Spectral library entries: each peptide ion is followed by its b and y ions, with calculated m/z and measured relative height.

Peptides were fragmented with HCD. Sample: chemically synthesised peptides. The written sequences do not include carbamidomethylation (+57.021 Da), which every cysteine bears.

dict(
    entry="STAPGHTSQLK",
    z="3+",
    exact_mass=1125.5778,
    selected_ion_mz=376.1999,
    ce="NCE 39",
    masses=[147.113, 189.087, 260.197, 357.201, 385.711, 434.238, 475.287, 551.257, 576.335, 713.394, 770.416, 867.468],
    heights=[100, 22, 35, 27, 10, 19, 38, 5, 55, 9, 33, 9],
    label=["y1", "b2", "y2", "y6 2+", "y7 2+", "y8 2+", "y4", "b6", "y5", "y6", "y7", "y8"]
)

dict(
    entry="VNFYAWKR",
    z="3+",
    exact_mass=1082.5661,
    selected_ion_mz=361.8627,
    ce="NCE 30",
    masses=[175.119, 214.119, 245.150, 280.669, 303.214, 362.200, 435.735, 455.235, 489.293, 492.756, 560.330, 723.394, 870.462],
    heights=[51, 6, 3, 12, 17, 52, 9, 1, 40, 3, 100, 76, 5],
    label=["y1", "b2", "y3 2+", "y4 2+", "y2", "y5 2+", "y6 2+", "b7 2+", "y3", "y7 2+", "y4", "y5", "y6"]
)

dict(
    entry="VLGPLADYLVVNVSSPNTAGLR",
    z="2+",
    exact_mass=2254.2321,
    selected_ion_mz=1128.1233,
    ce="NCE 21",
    masses=[175.119, 213.160, 270.181, 288.203, 345.224, 367.234, 416.262, 480.318, 517.309, 551.355, 631.352, 666.382, 728.405, 815.437, 829.445, 902.469, 942.529, 993.536, 1001.537, 1022.047, 1041.598, 1078.589, 1115.580, 1140.666, 1214.649, 1254.709, 1313.717, 1353.778, 1426.801, 1440.810, 1527.842, 1589.865, 1704.891, 1738.937, 1775.929, 1839.985, 1911.022],
    heights=[14, 1, 1, 3, 22, 2, 6, 8, 4, 25, 2, 17, 84, 70, 28, 100, 43, 16, 26, 42, 62, 2, 96, 47, 75, 13, 39, 37, 18, 18, 12, 11, 14, 1, 5, 1, 3],
    label=["y1", "b2", "b3", "y2", "y3", "b4", "y4", "b5", "y5", "b6", "y6", "b7", "y7", "y8", "b8", "y9", "b9", "y19 2+", "y10", "y20 2+", "b10", "y21 2+", "y11", "b11", "y12", "b12", "y13", "b13", "y14", "b14", "b15", "y15", "y16", "b17", "y17", "b18", "b19"]
)